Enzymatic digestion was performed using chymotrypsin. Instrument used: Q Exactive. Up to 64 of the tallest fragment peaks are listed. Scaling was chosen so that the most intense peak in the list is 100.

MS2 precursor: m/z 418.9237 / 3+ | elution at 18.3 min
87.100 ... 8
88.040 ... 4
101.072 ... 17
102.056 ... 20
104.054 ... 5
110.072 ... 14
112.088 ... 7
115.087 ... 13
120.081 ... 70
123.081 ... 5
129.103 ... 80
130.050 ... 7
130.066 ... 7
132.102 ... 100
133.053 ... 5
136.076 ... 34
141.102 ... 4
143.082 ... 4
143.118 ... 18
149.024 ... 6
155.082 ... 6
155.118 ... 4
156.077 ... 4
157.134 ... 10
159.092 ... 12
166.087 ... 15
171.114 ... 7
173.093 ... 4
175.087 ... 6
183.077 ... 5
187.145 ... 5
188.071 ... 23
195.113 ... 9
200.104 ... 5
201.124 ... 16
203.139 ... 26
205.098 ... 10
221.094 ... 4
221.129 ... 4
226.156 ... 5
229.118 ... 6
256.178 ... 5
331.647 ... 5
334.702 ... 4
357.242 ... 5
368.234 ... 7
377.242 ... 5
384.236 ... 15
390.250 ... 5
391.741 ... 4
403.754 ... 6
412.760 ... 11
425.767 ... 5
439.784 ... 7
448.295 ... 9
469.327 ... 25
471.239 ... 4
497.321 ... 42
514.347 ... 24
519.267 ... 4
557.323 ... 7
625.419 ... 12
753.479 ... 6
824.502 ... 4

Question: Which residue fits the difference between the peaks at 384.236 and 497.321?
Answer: gap=113.085; residue=leucine or isoleucine (L/I); residue mass=113.084

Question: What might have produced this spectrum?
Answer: {"RVQIKQAVEAL": 0.99}

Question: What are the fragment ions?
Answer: 132.10 -> y1; 497.32 -> b4; 203.14 -> y2; 469.33 -> a4; 102.06 -> imm E; 101.07 -> imm Q; 384.24 -> b3; 625.42 -> b5; 412.76 -> b7++; 112.09 -> imm R-NH3; 368.23 -> b6-H2O++; 403.75 -> b7-H2O++; 753.48 -> b6; 377.24 -> b6++; 256.18 -> b2; 824.50 -> b7

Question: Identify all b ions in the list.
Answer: b2, b3, b4, b5, b6 and b7.